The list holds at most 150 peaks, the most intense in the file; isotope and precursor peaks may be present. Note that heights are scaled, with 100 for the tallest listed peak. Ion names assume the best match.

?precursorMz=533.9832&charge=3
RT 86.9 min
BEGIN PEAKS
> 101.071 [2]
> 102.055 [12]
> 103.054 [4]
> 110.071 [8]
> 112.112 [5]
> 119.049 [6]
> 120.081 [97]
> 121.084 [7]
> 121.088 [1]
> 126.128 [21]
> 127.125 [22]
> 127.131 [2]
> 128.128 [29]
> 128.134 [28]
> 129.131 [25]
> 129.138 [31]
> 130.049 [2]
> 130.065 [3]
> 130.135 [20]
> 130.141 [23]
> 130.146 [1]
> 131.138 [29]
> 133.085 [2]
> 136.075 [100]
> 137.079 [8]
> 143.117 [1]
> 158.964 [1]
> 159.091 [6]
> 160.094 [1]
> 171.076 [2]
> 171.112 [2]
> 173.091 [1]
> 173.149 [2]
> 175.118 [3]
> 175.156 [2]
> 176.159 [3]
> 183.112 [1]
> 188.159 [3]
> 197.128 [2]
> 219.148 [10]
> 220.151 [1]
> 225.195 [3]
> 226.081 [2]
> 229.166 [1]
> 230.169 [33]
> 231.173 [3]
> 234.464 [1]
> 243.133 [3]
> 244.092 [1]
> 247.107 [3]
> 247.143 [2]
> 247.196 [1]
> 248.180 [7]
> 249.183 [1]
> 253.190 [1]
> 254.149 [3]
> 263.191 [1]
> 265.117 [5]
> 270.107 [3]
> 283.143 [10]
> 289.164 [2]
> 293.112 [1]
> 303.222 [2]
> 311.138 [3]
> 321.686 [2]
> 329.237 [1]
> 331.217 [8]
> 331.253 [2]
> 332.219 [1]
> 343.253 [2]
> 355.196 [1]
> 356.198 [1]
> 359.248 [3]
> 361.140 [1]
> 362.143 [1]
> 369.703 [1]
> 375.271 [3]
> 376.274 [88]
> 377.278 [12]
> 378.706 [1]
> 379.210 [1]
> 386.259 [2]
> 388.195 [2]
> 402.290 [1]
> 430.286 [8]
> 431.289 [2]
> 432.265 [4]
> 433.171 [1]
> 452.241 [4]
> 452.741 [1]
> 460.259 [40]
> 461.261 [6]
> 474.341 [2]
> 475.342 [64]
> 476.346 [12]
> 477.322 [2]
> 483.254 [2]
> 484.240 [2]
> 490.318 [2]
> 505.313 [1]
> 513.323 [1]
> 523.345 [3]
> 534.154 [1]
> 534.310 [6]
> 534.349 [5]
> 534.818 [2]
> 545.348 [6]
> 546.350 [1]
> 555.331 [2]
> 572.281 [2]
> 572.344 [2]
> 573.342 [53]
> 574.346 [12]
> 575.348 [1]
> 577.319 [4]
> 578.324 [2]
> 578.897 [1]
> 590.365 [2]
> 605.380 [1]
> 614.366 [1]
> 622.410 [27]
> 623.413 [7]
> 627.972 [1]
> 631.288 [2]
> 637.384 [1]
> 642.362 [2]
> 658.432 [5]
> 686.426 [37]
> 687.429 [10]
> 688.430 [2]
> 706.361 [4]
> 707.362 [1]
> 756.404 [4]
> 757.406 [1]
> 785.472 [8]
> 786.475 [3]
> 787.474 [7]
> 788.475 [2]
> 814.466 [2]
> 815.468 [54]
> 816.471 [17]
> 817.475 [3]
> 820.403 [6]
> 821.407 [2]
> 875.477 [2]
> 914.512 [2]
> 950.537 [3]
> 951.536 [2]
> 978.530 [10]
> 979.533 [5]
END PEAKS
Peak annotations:
102.055  immonium E
120.081  immonium F
121.084  immonium F iso1
126.128  reporter ion
127.125  reporter ion
127.131  reporter ion
128.128  reporter ion
128.134  reporter ion
129.131  reporter ion
129.138  reporter ion
130.135  reporter ion
130.141  reporter ion
130.146  reporter ion
131.138  reporter ion
136.075  immonium Y
137.079  immonium Y iso1
219.148  int. FV-CO
220.151  int. FV-CO iso1
230.169  cleaved tag
231.173  cleaved tag iso1
243.133  int. EL
247.143  int. FV
265.117  int. EY-CO
283.143  int. YF-CO
293.112  int. EY
303.222  a(1)
311.138  int. YF
331.217  b(1)
332.219  b(1) iso1
359.248  y(1)-NH3
376.274  y(1)
377.278  y(1) iso1
432.265  a(2)
460.259  b(2)
461.261  b(2) iso1
475.342  y(2)
476.346  y(2) iso1
545.348  a(3)
546.350  a(3) iso1
555.331  b(3)-H2O
573.342  b(3)
574.346  b(3) iso1
575.348  b(3) iso2
605.380  y(3)-NH3
622.410  y(3)
623.413  y(3) iso1
658.432  a(4)
686.426  b(4)
687.429  b(4) iso1
688.430  b(4) iso2
785.472  y(4)
786.475  y(4) iso1
787.474  a(5)
788.475  a(5) iso1
815.468  b(5)
816.471  b(5) iso1
817.475  b(5) iso2
914.512  y(5)
950.537  a(6)
951.536  a(6) iso1
978.530  b(6)
979.533  b(6) iso1
Candidates, best first:
1. [+229.1629]-TELLEYFVK[+229.1629]: 99%
PTMs: a TMT 6/10/11-plex tag on the N-terminus and a TMT 6/10/11-plex tag on K9
Intensity explained: 84%
Bonds covered: 8 of 8
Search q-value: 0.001
Taxon: Mus musculus

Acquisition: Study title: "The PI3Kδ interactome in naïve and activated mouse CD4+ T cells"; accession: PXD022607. The sample was prepared from Mus musculus. Affinity purification of biotin-tagged PI3K p110δ from primary mouse CD4+ T cells, compared with control purifications from BirA-only mice, identifies the p110δ interactome. Purifications from unstimulated and TCR-stimulated cells were compared, and the interactome of naïve CD4+ T cells was compared with that of IL-2-expanded T cell blasts. Three independent experiments were TMT10plex-labelled and pooled. Recorded for this sample: material: CD4+ T cell blasts; extract: streptavidin affinity purification; mixed: p110δ-AviTag vs control pull-down, unstimulated vs TCR-stimulated. The proteins underwent trypsin digestion. Fragment spectra were generated by HCD and measured on Q Exactive Plus.